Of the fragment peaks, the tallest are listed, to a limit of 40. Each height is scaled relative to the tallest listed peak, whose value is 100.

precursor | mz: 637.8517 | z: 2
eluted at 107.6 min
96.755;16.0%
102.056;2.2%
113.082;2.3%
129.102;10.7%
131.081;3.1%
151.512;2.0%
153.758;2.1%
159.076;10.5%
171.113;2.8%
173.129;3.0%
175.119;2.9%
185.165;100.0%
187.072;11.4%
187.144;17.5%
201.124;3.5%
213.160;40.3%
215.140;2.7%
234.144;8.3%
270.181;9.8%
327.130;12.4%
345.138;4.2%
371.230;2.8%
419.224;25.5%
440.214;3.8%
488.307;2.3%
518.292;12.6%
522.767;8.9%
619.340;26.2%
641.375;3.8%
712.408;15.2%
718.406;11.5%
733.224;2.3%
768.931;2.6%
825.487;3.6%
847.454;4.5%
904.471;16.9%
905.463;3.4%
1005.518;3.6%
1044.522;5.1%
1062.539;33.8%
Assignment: VLGTGEVTVGQSK
Confidence: very high
Backbone bonds with an ion: 9 of 12 | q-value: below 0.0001 | Observed mass: 1273.689 Da | Order not shown by the fragments: V1-L2, G10-Q11, S12-K13
Peak labels:
* 102.056 = immonium E
* 129.102 = y1-H2O
* 131.081 = int GT-CO
* 159.076 = int GT
* 171.113 = int LG
* 173.129 = int VT-CO
* 185.165 = a2
* 187.072 = int GE
* 201.124 = int VT
* 213.160 = b2
* 234.144 = y2
* 270.181 = b3
* 345.138 = int GTGE
* 371.230 = b4
* 419.224 = y4
* 518.292 = y5
* 522.767 = y11-H2O++
* 619.340 = y6
* 718.406 = y7
* 847.454 = y8
* 904.471 = y9
* 1005.518 = y10
* 1044.522 = y11-H2O
* 1062.539 = y11

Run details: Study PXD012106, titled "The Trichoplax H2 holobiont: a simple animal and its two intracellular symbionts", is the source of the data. Biological source: Trichoplax sp. H2. Sample conditions: material: whole animals. The proteins were cleaved with trypsin. Instrument: Q Exactive, HCD.